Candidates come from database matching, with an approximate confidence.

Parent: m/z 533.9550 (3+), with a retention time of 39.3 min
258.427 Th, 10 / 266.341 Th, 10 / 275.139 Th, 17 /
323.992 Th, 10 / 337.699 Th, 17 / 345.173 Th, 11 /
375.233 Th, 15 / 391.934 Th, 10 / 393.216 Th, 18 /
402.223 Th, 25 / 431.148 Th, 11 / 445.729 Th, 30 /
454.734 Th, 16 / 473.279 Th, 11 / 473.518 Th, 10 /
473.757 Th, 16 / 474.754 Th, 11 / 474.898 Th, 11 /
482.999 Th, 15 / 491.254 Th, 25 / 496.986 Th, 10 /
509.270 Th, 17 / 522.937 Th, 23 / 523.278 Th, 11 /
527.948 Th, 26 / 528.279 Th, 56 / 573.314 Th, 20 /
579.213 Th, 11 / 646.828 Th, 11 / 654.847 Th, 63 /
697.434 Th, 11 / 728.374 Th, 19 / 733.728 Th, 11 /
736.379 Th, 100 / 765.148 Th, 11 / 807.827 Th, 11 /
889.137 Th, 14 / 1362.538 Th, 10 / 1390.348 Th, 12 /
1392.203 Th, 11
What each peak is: 736.379 -> y12^2+, 654.847 -> y11^2+, 528.279 -> precursor-NH3^3+, 527.948 -> precursor-H2O^3+, 491.254 -> y12^3+, 402.223 -> y7^2+, 573.314 -> y10^2+, 393.216 -> y7-H2O^2+, 509.270 -> y9^2+, 337.699 -> y6^2+, 275.139 -> b2-NH3, 454.734 -> b7-H2O^2+, 375.233 -> y3
Assignment: KYYKVDENGKISR
Reliability: 99%
Molecular formula: C71H114N20O22
Precursor error: +0.9 ppm
Intensity explained: 55%
Bonds covered: 7 of 12
Source protein: Ubiquitin-ribosomal protein eS31 fusion protein (RPS27A, P62979)
Neutral mass: 1598.843 Da
Stretches of unproven order: V5-D6, N8-K10, I11-R13

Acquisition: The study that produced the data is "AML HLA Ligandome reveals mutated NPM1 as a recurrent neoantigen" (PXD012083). Organism of origin: Homo sapiens. The sample: material: peripheral blood mononuclear cells; clinical group: acute myeloid leukemia; extract: HLA-bound peptides (immunoprecipitation). There was no protease digestion in this experiment. The experiment used CID for fragmentation.